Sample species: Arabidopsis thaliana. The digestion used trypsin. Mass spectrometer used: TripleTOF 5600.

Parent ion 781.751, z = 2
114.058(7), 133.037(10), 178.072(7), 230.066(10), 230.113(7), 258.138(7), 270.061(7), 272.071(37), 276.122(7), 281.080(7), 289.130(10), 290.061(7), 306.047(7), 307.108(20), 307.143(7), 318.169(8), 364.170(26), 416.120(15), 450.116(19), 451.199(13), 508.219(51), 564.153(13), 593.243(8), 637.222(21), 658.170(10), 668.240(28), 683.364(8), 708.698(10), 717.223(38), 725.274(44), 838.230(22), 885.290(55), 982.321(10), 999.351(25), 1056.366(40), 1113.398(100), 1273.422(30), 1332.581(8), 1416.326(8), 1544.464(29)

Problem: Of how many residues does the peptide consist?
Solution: Peptide length = 14 residues.

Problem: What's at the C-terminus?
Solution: K (lysine).

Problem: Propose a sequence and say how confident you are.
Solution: (+42.01)-SC(+57.02)C(+57.02)GGNC(+57.02)GC(+57.02)GSGC(+57.02)K
Reliability: 99%
Lower-ranked matches: none

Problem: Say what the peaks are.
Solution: 1113.398 = y11 | 885.290 = y8 | 508.219 = y5 | 725.274 = y7 | 1056.366 = y10 | 717.223 = y13 2+ | 272.071 = b2-H2O | 1273.422 = y12 | 668.240 = y6 | 364.170 = y3 | 999.351 = y9 | 838.230 = b7 | 637.222 = y12 2+ | 450.116 = b3 | 451.199 = y4 | 564.153 = b5 | 982.321 = y9-NH3 | 307.143 = y2